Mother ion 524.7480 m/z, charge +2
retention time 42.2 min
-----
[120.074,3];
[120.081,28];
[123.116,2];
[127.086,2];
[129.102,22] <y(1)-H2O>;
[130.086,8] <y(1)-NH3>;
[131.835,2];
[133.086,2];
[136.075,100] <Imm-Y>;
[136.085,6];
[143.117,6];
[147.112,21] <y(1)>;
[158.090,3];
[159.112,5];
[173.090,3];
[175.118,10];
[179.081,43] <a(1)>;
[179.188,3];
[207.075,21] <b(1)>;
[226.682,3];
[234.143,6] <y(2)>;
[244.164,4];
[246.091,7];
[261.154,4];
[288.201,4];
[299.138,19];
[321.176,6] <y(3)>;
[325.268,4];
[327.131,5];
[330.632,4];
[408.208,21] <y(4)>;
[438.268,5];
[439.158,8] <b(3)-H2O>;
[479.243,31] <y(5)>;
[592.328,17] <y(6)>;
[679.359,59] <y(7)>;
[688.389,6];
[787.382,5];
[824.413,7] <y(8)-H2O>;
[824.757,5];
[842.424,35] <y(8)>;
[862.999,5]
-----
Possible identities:
1. [Carbamyl]-YYSIASSSK (99%)
Modified residues: carbamylation on the N-terminus | Elemental formula: C46H69N11O17 | Theoretical neutral mass: 1047.4873 Da | Share of listed intensity explained: 72% | Taxon: Homo sapiens | Precursor neutral mass: 1047.481 Da

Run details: The sample analysed here came from Homo sapiens. Sample details: run type: fraction series; strain: HEK293; material: cells; dose: 1 mg peptide; fraction: 04. Enzymatic digestion was performed using trypsin. Peptide fragmentation: HCD.